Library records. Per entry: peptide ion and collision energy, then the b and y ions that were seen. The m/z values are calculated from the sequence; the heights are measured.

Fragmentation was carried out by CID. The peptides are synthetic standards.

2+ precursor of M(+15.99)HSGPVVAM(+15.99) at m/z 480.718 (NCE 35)
```text
813.39   1 [y8]
795.38   67 [b8]
724.34   100 [b7]
676.33   2 [y7]
625.28   43 [b6]
589.30   2 [y6]
532.28   2 [y5]
526.21   1 [b5]
435.23   2 [y4]
429.16   2 [b4]
407.20   1 [y8(2+)]
398.19   12 [b8(2+)]
372.13   2 [b3]
362.68   3 [b7(2+)]
336.16   31 [y3]
313.14   1 [b6(2+)]
285.10   3 [b2]
237.09   69 [y2]
215.08   1 [b4(2+)]
166.05   45 [y1]
```

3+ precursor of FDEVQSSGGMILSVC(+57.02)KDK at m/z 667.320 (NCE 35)
```text
1450.69   1 [b14]
1294.65   1 [y12]
1151.50   1 [b11]
1150.60   1 [y10]
1093.57   1 [y9]
1038.42   1 [b10]
962.53   1 [y8]
927.42   22 [b17(2+)]
926.94   22 [y17(2+)]
907.38   1 [b9]
869.91   75 [b16(2+)]
869.43   75 [y16(2+)]
850.36   2 [b8]
849.45   2 [y7]
793.34   1 [b7]
755.37   100 [y14(2+)]
736.37   3 [y6]
706.30   3 [b6]
691.34   58 [y13(2+)]
649.33   19 [y5]
647.83   9 [y12(2+)]
619.27   7 [b5]
604.31   11 [y11(2+)]
575.80   4 [y10(2+)]
550.27   2 [y4]
547.29   1 [y9(2+)]
491.21   21 [b4]
425.23   2 [y7(2+)]
392.15   18 [b3]
390.23   1 [y3]
368.69   1 [y6(2+)]
325.17   1 [y5(2+)]
263.10   16 [b2]
262.14   1 [y2]
195.62   1 [y3(2+)]
```

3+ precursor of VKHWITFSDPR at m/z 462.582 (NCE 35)
```text
1114.57   1 [b9]
912.51   1 [b7]
835.43   1 [y7]
765.44   1 [b6]
722.35   1 [y6]
664.39   1 [b5]
643.84   1 [y10(2+)]
621.30   1 [y5]
606.31   1 [b10(2+)]
579.79   1 [y9(2+)]
557.79   100 [b9(2+)]
551.31   1 [b4]
511.26   1 [y8(2+)]
500.27   1 [b8(2+)]
474.23   1 [y4]
456.76   1 [b7(2+)]
418.22   1 [y7(2+)]
387.20   1 [y3]
383.22   1 [b6(2+)]
365.23   1 [b3]
361.68   1 [y6(2+)]
332.70   1 [b5(2+)]
311.15   1 [y5(2+)]
276.16   1 [b4(2+)]
272.17   45 [y2]
228.17   1 [b2]
194.10   1 [y3(2+)]
183.12   1 [b3(2+)]
175.12   2 [y1]
```

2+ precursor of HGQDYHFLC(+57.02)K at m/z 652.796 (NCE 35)
```text
1167.53   36 [y9]
1158.48   24 [b9]
1110.50   31 [y8]
998.45   77 [b8]
982.45   43 [y7]
885.36   42 [b7]
867.42   56 [y6]
738.30   44 [b6]
704.35   37 [y5]
601.24   32 [b5]
584.27   100 [y9(2+)]
579.74   82 [b9(2+)]
567.30   98 [y4]
555.76   35 [y8(2+)]
499.73   41 [b8(2+)]
491.73   13 [y7(2+)]
443.19   42 [b7(2+)]
438.17   62 [b4]
434.21   6 [y6(2+)]
420.23   58 [y3]
323.15   14 [b3]
307.14   57 [y2]
301.12   11 [b5(2+)]
195.09   31 [b2]
```